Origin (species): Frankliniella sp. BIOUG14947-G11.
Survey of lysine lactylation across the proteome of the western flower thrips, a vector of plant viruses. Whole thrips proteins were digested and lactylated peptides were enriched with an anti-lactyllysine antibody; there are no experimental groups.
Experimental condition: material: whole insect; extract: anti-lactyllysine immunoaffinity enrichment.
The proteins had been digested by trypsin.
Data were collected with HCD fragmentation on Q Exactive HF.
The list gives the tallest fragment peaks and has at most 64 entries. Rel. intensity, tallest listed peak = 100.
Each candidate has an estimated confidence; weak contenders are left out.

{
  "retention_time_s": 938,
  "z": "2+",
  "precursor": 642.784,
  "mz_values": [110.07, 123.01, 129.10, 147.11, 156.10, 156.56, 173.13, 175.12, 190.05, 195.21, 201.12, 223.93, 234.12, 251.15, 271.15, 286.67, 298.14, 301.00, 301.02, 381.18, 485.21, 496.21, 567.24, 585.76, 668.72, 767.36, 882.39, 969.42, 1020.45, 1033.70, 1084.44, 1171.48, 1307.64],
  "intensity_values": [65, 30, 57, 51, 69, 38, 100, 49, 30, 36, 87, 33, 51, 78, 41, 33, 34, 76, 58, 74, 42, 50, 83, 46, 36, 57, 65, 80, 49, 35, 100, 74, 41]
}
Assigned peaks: 147.11 is y1 +K; 381.18 is y3 +M(ox)S; 496.21 is y4 +D; 567.24 is y5 +A; 767.36 is y6 +K(lac); 882.39 is y7 +D; 969.42 is y8 +S; 485.21 is y8 2+; 1084.44 is y9 +D; 1171.48 is y10 +S; 201.12 is b2 +LS; 129.10 is y1-H2O; 1020.45 is y9-CH4SO; 298.14 is b3-H2O; 173.13 is a2
Best candidate: LSDSDK(lac)ADM(ox)SK [strong, 90%]
Mods: lactylation on K6 and oxidation on M9 | Intensity explained: 54% | Backbone bonds with an ion: 9 of 10 | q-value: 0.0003 | Source protein: Bifunctional purine biosynthesis protein ATIC (LOC113208865, A0A6J1SLR2) | Residues: 81-91 | Residues whose order the peaks leave open: M9-S10